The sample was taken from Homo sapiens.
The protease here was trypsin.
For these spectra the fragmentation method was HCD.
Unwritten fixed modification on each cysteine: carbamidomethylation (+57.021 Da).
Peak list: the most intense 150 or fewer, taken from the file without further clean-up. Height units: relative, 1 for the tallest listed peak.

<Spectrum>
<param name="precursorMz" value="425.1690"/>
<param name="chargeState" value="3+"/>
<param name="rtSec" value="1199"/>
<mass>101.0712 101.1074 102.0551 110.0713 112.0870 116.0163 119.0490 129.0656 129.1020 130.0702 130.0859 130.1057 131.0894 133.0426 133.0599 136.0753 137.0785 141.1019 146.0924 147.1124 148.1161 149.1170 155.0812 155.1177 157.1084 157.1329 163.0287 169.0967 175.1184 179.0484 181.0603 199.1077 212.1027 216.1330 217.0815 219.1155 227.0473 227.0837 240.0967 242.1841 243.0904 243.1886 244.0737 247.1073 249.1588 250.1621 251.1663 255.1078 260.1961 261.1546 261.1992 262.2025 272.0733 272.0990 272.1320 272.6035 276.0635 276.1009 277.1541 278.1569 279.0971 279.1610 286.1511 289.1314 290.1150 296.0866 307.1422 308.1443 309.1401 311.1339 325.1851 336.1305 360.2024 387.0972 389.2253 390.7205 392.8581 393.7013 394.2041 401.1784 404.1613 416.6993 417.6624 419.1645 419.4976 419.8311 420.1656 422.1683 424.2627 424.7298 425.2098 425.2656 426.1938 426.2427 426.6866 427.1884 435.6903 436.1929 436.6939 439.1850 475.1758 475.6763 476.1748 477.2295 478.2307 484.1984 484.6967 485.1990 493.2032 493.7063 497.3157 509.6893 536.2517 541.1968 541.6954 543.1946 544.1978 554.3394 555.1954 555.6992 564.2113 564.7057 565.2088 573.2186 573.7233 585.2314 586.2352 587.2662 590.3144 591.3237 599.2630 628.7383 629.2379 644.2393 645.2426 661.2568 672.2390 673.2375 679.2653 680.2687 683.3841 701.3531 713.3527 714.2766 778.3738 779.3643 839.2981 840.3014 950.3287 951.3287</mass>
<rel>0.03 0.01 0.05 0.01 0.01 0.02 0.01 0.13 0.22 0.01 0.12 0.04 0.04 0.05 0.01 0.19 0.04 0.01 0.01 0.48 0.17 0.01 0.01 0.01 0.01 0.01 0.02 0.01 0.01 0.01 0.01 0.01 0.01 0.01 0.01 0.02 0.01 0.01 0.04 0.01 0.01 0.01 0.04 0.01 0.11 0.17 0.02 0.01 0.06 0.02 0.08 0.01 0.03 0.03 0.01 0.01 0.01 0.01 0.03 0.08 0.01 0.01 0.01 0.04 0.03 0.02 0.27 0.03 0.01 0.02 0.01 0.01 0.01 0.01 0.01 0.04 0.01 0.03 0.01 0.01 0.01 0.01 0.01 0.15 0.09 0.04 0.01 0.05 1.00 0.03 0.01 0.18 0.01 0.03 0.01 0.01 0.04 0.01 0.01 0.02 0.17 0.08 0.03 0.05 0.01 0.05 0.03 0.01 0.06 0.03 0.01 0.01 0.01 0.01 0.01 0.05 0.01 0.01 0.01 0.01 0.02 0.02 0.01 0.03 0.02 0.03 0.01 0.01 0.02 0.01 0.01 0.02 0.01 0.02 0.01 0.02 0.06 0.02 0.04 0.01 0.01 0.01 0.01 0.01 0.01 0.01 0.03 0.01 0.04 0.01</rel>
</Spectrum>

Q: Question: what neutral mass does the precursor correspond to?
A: (m/z − 1.00728) × 3 = 1272.485 Da.

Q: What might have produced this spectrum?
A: QCDREYDCK (confidence 0.99)

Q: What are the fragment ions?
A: 101.0712 = a(1); 101.1074 = immonium K; 102.0551 = immonium E; 112.0870 = immonium R-NH3; 129.1020 = y(1)-H2O; 130.0859 = y(1)-NH3; 130.1057 = y(1)-H2O+i; 133.0426 = immonium C(cam); 136.0753 = immonium Y; 137.0785 = immonium Y+i; 147.1124 = y(1); 272.0990 = b(4)-NH3^2; 272.1320 = int(DR); 272.6035 = b(4)-NH3^2+i; 276.0635 = int(CD); 279.0971 = int(YD); 286.1511 = int(RE); 289.1314 = y(2)-H2O; 290.1150 = y(2)-NH3; 307.1422 = y(2); 308.1443 = y(2)+i; 336.1305 = b(5)-H2O^2; 387.0972 = b(3)-NH3; 401.1784 = int(DRE); 404.1613 = y(3)-H2O; 417.6624 = b(6)-H2O^2; 419.1645 = parent-H2O^3; 419.4976 = parent-H2O^3+i; 419.8311 = parent-H2O^3+2i; 420.1656 = parent-H2O^3+3i; 422.1683 = y(3); 435.6903 = y(6)^2; 436.1929 = y(6)^2+i; 436.6939 = y(6)^2+2i; 475.1758 = b(7)-H2O^2; 475.6763 = b(7)-H2O^2+i; 476.1748 = b(7)-H2O^2+2i; 484.1984 = y(7)-H2O^2; 484.6967 = y(7)-H2O^2+i; 485.1990 = y(7)-H2O^2+2i; 493.2032 = y(7)^2; 493.7063 = y(7)^2+i; 543.1946 = b(4)-NH3; 544.1978 = b(4)-NH3+i; 555.1954 = b(8)-H2O^2; 555.6992 = b(8)-H2O^2+i; 564.2113 = y(8)-H2O^2; 564.7057 = y(8)-NH3^2; 565.2088 = y(8)-NH3^2+i; 573.2186 = y(8)^2; 573.7233 = y(8)^2+i; 585.2314 = y(4); 586.2352 = y(4)+i; 672.2390 = b(5)-NH3; 673.2375 = b(5)-NH3+i; 714.2766 = y(5); 950.3287 = b(7)-NH3; 951.3287 = b(7)-NH3+i

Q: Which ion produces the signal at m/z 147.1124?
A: Peak m/z 147.1124 -> y(1): the last residue (K), charge 1+.